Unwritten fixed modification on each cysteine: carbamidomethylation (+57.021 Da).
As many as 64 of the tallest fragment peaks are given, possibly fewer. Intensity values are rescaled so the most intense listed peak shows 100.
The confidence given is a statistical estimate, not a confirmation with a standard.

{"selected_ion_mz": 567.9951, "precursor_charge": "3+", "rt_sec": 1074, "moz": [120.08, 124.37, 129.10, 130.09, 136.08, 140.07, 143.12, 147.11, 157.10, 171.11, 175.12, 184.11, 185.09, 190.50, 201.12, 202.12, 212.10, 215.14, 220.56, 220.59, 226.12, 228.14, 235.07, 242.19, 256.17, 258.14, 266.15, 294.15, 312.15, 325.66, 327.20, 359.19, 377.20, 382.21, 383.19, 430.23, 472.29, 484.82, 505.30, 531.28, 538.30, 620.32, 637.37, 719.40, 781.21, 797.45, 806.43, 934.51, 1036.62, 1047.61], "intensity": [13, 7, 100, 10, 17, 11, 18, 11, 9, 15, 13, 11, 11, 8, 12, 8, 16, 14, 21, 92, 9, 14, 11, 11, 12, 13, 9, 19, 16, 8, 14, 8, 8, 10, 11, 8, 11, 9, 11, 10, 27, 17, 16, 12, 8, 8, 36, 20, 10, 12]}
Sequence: QTVAVGVIKSVDKTEK (99%)
Formula: C74H132N20O25
Share of listed intensity explained: 51%
Bonds covered: 8 of 15
Assignments:
129.10 → y1-H2O
130.09 → y1-NH3
147.11 → y1
202.12 → a2
212.10 → b2-H2O
228.14 → int(AVG)
256.17 → int(VGV)
258.14 → y2-H2O
312.15 → b3-NH3
327.20 → int(VAVG)
359.19 → y3-H2O
377.20 → y3
382.21 → b4-H2O
383.19 → b4-NH3
430.23 → int(KSVD)
505.30 → y4
538.30 → b6-H2O
620.32 → y5
637.37 → b7-H2O
719.40 → y6
806.43 → y7
934.51 → y8
1047.61 → y9

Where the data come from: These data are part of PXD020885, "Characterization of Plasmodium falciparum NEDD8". The sample analysed here came from Saccharomyces cerevisiae. The peptides come from proteins digested with trypsin. Precursors were fragmented using HCD; instrument: Q Exactive HF.